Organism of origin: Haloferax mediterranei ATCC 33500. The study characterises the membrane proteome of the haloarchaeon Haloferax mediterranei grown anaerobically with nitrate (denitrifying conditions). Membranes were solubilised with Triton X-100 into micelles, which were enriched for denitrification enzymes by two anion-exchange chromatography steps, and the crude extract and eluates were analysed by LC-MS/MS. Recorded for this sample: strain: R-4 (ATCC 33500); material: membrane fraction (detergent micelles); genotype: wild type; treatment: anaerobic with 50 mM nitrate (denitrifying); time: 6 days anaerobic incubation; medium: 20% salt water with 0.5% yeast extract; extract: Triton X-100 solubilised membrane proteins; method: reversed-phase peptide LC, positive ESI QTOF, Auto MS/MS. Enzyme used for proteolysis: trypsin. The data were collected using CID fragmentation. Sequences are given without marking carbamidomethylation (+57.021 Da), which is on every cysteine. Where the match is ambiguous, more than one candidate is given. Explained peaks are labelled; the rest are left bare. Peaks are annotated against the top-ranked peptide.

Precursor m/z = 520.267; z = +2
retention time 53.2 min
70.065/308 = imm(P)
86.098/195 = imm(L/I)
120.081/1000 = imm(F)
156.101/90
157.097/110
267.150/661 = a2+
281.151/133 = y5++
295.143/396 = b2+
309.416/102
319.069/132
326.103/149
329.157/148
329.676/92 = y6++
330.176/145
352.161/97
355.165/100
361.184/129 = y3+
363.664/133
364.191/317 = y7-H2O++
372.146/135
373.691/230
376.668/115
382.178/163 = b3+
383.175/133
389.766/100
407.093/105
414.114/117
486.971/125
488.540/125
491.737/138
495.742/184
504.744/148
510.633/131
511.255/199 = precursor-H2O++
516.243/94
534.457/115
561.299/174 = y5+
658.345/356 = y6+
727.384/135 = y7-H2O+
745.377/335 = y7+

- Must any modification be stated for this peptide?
  No, none.

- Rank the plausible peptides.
  FFSPSLADR
Posterior probability: 0.98